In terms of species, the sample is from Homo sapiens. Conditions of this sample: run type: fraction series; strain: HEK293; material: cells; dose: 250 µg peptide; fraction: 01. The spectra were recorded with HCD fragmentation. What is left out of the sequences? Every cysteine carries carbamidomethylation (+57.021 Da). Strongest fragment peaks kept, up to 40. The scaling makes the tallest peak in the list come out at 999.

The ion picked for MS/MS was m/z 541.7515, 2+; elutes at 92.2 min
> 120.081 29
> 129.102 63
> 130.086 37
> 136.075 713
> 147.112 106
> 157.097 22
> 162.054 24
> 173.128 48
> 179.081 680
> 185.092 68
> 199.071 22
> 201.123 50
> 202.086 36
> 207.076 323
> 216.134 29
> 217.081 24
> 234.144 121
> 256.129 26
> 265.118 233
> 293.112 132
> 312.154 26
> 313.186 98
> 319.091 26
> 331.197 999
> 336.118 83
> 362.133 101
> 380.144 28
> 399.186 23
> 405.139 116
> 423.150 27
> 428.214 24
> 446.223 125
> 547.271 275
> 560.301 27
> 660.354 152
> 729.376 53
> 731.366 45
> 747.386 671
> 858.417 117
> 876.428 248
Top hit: (carb)-YESLTDPSK
Certainty: secure
Monoisotopic mass: 1081.4928 Da
Precursor mass error: -4.0 ppm
Explained intensity: 88%
Bond coverage: 8 of 8
Order not fixed by the main ion series: none
Labelled peaks:
331.20: y3
136.08: imm(Y)
179.08: a1
747.39: y7
207.08: b1
547.27: y5
876.43: y8
660.35: y6
446.22: y4
234.14: y2
858.42: y8-H2O
405.14: b3-H2O
147.11: y1
313.19: y3-H2O
336.12: b2
185.09: int(PS)
129.10: y1-H2O
729.38: y7-H2O
201.12: int(SL)
173.13: int(SL-CO)
130.09: y1-NH3
216.13: y2-H2O
423.15: b3
428.21: y4-H2O
217.08: int(ES)
199.07: int(ES-H2O)
157.10: int(PS-CO)